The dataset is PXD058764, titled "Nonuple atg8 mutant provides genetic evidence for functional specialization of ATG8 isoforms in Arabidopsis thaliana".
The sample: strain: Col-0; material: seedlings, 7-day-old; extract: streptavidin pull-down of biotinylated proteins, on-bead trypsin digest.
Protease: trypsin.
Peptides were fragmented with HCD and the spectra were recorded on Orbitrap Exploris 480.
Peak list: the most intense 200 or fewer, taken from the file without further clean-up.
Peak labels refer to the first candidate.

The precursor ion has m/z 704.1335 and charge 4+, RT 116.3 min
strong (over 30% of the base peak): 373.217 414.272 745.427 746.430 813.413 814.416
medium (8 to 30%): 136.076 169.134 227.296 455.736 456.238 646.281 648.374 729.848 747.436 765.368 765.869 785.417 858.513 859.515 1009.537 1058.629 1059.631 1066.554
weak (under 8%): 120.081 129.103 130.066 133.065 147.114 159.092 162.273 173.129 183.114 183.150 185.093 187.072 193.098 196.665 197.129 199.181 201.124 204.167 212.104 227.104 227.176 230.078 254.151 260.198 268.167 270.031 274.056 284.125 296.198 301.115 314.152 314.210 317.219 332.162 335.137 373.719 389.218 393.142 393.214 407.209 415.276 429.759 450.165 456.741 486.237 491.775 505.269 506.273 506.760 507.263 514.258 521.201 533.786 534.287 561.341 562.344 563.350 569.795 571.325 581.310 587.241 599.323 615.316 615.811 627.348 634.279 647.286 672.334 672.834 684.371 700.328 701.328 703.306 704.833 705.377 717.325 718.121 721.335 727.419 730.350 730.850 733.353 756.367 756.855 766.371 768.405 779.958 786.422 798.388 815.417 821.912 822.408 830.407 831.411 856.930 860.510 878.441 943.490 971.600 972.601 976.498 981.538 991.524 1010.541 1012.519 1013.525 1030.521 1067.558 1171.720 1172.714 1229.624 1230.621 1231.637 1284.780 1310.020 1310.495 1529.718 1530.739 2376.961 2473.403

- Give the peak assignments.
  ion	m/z
y1	147.11
y2	260.20
y3	317.22
y4	414.27
y5	561.34
y6	648.37
y7	745.43
y7(2+)	373.22
y8	858.51
y8(2+)	429.76
y9	971.60
y10	1058.63
y11	1171.72
b2	227.18
b5	627.35
b6	684.37
b7	813.41
b7(2+)	407.21
b8(2+)	455.74
b9	1009.54
b9(2+)	505.27
b10	1066.55
b10(2+)	533.79
b11	1229.62
b11(2+)	615.32
b12(2+)	672.33
b13(2+)	729.85
b14	1529.72
b14(2+)	765.37
b15(2+)	821.91
y1-H2O	129.10
y7-H2O	727.42
b9-H2O	991.52
b13-NH3(2+)	721.34
b14-H2O(2+)	756.37
b14-NH3(2+)	756.86
a2	199.18
a7	785.42
a9	981.54
internal PV-CO	169.13
internal IS-CO	173.13
internal IS-H2O	183.11
internal PS	185.09
internal GE	187.07
internal PV	197.13
internal IS	201.12
internal EP	227.10
internal ND	230.08
internal PVG	254.15
internal PGI	268.17
internal GEP	284.13
internal LIS-H2O	296.20
internal NDA	301.12
internal PSF-H2O	314.15
internal LIS	314.21
internal PSF	332.16
internal GYN	335.14
internal YND	393.14
internal GYND	450.17
internal PSFPG	486.24
internal PSFPGI	599.32
internal PVGYND	646.28
imm. F	120.08
imm. Y	136.08
y7(2+) M+1	373.72
y4 M+1	415.28
b8(2+) M+1	456.24
b8(2+) M+2	456.74
b10(2+) M+1	534.29
y5 M+1	562.34
internal PVGYND M+1	647.29
b12(2+) M+1	672.83
b13(2+) M+1	730.35
b13(2+) M+2	730.85
y7 M+1	746.43
y7 M+2	747.44
b14(2+) M+1	765.87
b14(2+) M+2	766.37
a7 M+1	786.42
b7 M+1	814.42
b7 M+2	815.42
b15(2+) M+1	822.41
y8 M+1	859.52
y9 M+1	972.60
b9 M+1	1010.54
y10 M+1	1059.63
b10 M+1	1067.56
y11 M+1	1172.71
b11 M+1	1230.62

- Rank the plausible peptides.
  ILREDGEPVGYNDALISILPSFPGIK
Match probability: 0.85
Lower-ranked matches: ILREDGEPVGYNDALITVLPSFPGIK (confidence 0.10)

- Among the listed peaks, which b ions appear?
  b2, b5, b6, b7, b8, b9, b10, b11, b12, b13, b14 and b15.